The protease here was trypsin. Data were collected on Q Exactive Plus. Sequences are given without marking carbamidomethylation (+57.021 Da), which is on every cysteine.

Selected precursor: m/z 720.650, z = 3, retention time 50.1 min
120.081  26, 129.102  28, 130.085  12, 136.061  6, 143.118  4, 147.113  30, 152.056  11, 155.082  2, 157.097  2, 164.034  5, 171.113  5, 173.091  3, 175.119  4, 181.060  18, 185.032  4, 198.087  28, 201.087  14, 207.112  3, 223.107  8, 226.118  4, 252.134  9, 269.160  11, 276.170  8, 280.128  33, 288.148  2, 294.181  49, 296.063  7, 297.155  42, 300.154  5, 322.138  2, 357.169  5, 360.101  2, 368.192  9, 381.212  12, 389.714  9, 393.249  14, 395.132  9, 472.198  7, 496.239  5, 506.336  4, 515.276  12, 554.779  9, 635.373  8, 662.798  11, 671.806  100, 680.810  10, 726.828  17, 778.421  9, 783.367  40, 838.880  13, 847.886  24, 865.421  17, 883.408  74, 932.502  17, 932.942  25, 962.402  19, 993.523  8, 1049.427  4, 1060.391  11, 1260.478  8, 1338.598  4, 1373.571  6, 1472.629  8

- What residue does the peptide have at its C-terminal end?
  Lysine [K].

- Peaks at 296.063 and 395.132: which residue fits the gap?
  The peaks are 99.069 apart, matching valine (V) with residue mass 99.068.

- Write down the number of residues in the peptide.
  It has 18 residues.

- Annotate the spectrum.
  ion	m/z
y1 +K	147.113
y2 +F	294.181
y3 +V	393.249
y4 +I	506.336
y5 +E	635.373
y7 +DD	865.421
y8 +K	993.523
y9++ +D	554.779
y11 +DD	1338.598
y12++ +N	726.828
y13++ +L	783.367
y14++ +E	847.886
y15++ +A	883.408
y16++ +V	932.942
b2 +S[Phospho]Q	296.063
b3 +V	395.132
y1-H2O	129.102
y1-NH3	130.085
y2-H2O	276.170
y14-H2O++	838.880
b2-H3PO4	198.087
b3-H3PO4	297.155
b4-H3PO4	368.192
int VA-CO	143.118
int VA	171.113
int AE-CO	173.091
int AE	201.087
int VAE	300.154
int DDE	360.101
F immonium	120.081

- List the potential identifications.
  S[Phospho]QVAELNDDDKDDEIVFK 99%

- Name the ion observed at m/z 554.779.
  You are looking at y9++ at m/z 554.779, which corresponds to the last 9 residues (DKDDEIVFK), charge 2+.